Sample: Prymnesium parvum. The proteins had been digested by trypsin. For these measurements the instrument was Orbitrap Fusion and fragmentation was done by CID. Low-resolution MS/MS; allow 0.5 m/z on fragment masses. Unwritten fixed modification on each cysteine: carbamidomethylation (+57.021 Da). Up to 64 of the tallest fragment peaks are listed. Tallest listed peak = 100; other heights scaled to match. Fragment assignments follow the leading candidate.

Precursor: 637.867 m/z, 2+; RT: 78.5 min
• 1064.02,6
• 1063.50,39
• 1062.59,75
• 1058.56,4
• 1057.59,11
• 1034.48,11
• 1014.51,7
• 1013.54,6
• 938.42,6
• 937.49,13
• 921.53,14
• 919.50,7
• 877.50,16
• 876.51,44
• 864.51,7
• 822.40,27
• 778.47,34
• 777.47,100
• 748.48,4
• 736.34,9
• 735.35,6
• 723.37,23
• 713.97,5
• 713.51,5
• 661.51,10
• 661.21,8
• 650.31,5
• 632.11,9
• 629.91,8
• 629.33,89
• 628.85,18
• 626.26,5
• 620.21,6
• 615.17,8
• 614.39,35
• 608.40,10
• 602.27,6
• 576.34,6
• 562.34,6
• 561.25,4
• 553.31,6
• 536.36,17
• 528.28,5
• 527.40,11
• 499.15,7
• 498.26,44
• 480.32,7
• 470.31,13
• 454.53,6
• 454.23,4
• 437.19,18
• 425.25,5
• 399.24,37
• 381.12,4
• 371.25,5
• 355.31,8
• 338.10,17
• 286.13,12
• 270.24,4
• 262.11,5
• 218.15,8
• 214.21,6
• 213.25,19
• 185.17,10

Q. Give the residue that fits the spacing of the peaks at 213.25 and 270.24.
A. The spacing of 56.99 matches glycine (G), whose residue mass is 57.02.

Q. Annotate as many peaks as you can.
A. y2 +AK (218.15), y5 +PLV (527.40), y6 +S (614.39), y7 +Y (777.47), y8 +V (876.51), y10 +GE (1062.59), b2 +LV (213.25), b3 +G (270.24), b4 +E (399.24), b5 +V (498.26), b7 +YS (748.48), b10 +PLV (1057.59), b5-H2O (480.32), a2 (185.17), a4 (371.25), a5 (470.31), p-H2O++ (629.33), b5 M+1 (499.15), y5 M+1 (528.28), y7 M+1 (778.47), y8 M+1 (877.50), b10 M+1 (1058.56), y10 M+1 (1063.50)

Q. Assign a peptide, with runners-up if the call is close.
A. {"LVGEVYSPLVAK": 0.99}